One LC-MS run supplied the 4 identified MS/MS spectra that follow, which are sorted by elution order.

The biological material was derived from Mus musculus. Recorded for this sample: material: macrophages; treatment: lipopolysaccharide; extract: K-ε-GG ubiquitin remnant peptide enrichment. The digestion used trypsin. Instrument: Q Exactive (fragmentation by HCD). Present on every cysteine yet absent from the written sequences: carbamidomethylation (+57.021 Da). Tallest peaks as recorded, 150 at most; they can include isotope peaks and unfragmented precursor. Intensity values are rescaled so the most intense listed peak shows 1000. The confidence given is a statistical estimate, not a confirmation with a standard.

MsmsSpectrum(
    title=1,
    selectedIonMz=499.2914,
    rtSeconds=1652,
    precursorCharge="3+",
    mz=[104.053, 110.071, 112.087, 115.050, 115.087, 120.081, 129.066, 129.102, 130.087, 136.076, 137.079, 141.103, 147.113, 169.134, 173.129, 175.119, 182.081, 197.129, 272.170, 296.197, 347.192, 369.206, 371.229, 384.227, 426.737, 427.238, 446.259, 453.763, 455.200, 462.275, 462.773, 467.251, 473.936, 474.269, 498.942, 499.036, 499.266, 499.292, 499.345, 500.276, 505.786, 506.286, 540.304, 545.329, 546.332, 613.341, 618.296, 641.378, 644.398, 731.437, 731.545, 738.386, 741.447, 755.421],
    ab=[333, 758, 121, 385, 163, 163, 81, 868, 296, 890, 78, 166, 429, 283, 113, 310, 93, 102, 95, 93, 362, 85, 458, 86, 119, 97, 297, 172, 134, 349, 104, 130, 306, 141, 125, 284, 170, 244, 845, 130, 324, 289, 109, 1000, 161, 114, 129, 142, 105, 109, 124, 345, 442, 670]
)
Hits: {"IRK(gg)ENPVVVAEK": "secure, 99%"}
Calculated mass: 1494.8518 Da; Explained intensity: 46%; Bonds covered: 7 of 11; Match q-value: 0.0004; Species: Mus musculus; Neutral mass: 1494.852 Da
Fragment annotation:
* 147.113 = y1
* 347.192 = y3
* 446.259 = y4
* 545.329 = y5
* 644.398 = y6
* 741.447 = y7
* 371.229 = y7++
* 641.378 = b4
* 755.421 = b5
* 426.737 = b6++
* 129.102 = y1-H2O
* 130.087 = y1-NH3
* 738.386 = b5-NH3
* 369.206 = b5-H2O++
* 499.292 = precursor+++
* 169.134 = internal PV-CO
* 197.129 = internal PV
* 296.197 = internal PVV
* 112.087 = immonium R-NH3
* 427.238 = b6++ isotope
* 546.332 = y5 isotope

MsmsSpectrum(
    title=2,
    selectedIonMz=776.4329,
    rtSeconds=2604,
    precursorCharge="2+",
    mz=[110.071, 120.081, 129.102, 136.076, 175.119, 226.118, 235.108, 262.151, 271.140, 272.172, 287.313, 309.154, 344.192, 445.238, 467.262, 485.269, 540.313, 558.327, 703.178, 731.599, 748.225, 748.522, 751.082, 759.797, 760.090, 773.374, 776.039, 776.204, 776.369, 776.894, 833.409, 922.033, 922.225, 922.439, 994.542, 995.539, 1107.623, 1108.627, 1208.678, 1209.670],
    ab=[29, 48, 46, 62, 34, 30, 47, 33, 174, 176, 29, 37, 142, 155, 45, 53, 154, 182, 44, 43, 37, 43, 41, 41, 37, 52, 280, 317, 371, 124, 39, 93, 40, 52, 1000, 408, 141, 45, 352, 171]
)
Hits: {"TK(gg)TLPGGIQVNGPR": "probable, 90%"}
Calculated mass: 1550.8529 Da; Explained intensity: 56%; Bonds covered: 5 of 13; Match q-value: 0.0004; Species: Mus musculus; Neutral mass: 1550.851 Da
Fragment annotation:
* 175.119 = y1
* 272.172 = y2
* 994.542 = y10
* 1107.623 = y11
* 1208.678 = y12
* 344.192 = b2
* 445.238 = b3
* 558.327 = b4
* 540.313 = b4-H2O
* 271.140 = internal VNG
* 995.539 = y10 isotope
* 1108.627 = y11 isotope

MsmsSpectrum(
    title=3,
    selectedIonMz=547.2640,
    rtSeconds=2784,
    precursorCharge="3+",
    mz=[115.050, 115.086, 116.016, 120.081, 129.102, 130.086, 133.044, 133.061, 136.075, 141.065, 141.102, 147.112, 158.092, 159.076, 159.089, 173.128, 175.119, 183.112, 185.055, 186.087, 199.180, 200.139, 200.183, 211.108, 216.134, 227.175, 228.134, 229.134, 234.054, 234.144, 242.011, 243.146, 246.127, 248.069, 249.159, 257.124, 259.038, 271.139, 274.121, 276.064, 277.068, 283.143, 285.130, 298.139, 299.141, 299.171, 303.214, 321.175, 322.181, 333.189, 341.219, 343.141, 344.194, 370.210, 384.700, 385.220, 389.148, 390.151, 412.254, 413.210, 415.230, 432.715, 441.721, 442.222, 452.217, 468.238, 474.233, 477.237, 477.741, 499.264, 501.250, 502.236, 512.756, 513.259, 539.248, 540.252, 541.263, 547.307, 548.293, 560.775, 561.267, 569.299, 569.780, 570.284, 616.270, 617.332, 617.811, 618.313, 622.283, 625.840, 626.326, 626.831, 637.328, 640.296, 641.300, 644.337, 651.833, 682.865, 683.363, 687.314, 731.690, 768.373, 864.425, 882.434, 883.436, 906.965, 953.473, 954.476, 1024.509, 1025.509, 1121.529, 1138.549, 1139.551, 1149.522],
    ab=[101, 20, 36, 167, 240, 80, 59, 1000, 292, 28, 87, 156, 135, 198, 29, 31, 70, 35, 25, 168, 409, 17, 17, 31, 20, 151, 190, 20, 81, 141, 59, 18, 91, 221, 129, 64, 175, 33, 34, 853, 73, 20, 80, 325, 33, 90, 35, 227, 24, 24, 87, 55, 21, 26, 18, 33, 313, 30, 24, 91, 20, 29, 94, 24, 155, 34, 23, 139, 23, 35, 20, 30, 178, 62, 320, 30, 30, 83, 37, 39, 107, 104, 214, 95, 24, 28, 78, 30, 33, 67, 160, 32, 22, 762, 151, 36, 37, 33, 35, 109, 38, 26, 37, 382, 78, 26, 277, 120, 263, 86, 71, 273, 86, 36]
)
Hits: {"DCLINAAK(gg)TSMSSK": "secure, 99%"}
Calculated mass: 1638.7705 Da; Explained intensity: 69%; Bonds covered: 12 of 13; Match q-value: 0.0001; Species: Mus musculus; Neutral mass: 1638.770 Da
Fragment annotation:
* 147.112 = y1
* 234.144 = y2
* 321.175 = y3
* 452.217 = y4
* 539.248 = y5
* 640.296 = y6
* 882.434 = y7
* 441.721 = y7++
* 953.473 = y8
* 477.237 = y8++
* 1024.509 = y9
* 512.756 = y9++
* 1138.549 = y10
* 569.780 = y10++
* 626.326 = y11++
* 682.865 = y12++
* 276.064 = b2
* 389.148 = b3
* 502.236 = b4
* 616.270 = b5
* 687.314 = b6
* 129.102 = y1-H2O
* 130.086 = y1-NH3
* 216.134 = y2-H2O
* 622.283 = y6-H2O
* 864.425 = y7-H2O
* 432.715 = y7-H2O++
* 468.238 = y8-H2O++
* 1121.529 = y10-NH3
* 560.775 = y10-H2O++
* 561.267 = y10-NH3++
* 617.811 = y11-NH3++
* 248.069 = a2
* 541.263 = precursor-H2O+++
* 158.092 = internal NA-CO
* 186.087 = internal NA
* 199.180 = internal LI-CO
* 200.139 = internal IN-CO
* 227.175 = internal LI
* 228.134 = internal IN
* 246.127 = internal CL-CO
* 257.124 = internal NAA
* 274.121 = internal CL
* 299.171 = internal INA
* 341.219 = internal LIN
* 344.194 = internal K(gg)T
* 370.210 = internal INAA
* 385.220 = internal AAK(gg)
* 412.254 = internal LINA
* 415.230 = internal AK(gg)T
* 499.264 = internal NAAK(gg)
* 501.250 = internal CLIN
* 133.044 = immonium C(cam)
* 200.183 = internal LI-CO isotope
* 277.068 = b2 isotope
* 322.181 = y3 isotope
* 390.151 = b3 isotope
* 442.222 = y7++ isotope
* 477.741 = y8++ isotope
* 513.259 = y9++ isotope
* 540.252 = y5 isotope
* 570.284 = y10++ isotope
* 618.313 = y11-NH3++ isotope
* 626.831 = y11++ isotope
* 641.300 = y6 isotope
* 683.363 = y12++ isotope
* 883.436 = y7 isotope
* 954.476 = y8 isotope
* 1025.509 = y9 isotope
* 1139.551 = y10 isotope

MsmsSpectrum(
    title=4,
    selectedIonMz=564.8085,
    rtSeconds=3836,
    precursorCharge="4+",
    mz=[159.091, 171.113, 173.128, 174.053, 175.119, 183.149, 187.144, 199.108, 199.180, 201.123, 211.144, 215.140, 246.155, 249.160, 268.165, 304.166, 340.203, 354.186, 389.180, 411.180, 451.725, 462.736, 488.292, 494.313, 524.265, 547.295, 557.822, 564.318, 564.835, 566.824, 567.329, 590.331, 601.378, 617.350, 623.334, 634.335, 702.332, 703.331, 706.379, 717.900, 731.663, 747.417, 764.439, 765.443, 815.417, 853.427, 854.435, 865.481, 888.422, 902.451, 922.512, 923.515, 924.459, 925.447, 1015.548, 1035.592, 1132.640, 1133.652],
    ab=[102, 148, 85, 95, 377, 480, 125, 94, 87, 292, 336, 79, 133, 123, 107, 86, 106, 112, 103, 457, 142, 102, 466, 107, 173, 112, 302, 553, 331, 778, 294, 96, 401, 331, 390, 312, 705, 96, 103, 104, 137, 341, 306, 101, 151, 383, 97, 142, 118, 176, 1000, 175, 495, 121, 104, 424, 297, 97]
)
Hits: {"CLHIVTEAVTPLGTYLK(gg)AR": "secure, 99%"}
Calculated mass: 2255.2096 Da; Explained intensity: 70%; Bonds covered: 15 of 18; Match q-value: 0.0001; Species: Mus musculus; Neutral mass: 2255.205 Da
Fragment annotation:
* 175.119 = y1
* 246.155 = y2
* 488.292 = y3
* 601.378 = y4
* 764.439 = y5
* 865.481 = y6
* 922.512 = y7
* 1035.592 = y8
* 1132.640 = y9
* 566.824 = y9++
* 617.350 = y10++
* 411.180 = b3
* 524.265 = b4
* 623.334 = b5
* 853.427 = b7
* 924.459 = b8
* 462.736 = b8++
* 747.417 = y5-NH3
* 557.822 = y9-H2O++
* 706.379 = b6-H2O
* 171.113 = internal AV
* 173.128 = internal VT-CO
* 183.149 = internal PL-CO
* 199.108 = internal TP
* 201.123 = internal VT
* 211.144 = internal PL
* 268.165 = internal PLG
* 590.331 = internal YLK(gg)A
* 567.329 = y9++ isotope
* 765.443 = y5 isotope
* 854.435 = b7 isotope
* 923.515 = y7 isotope
* 1133.652 = y9 isotope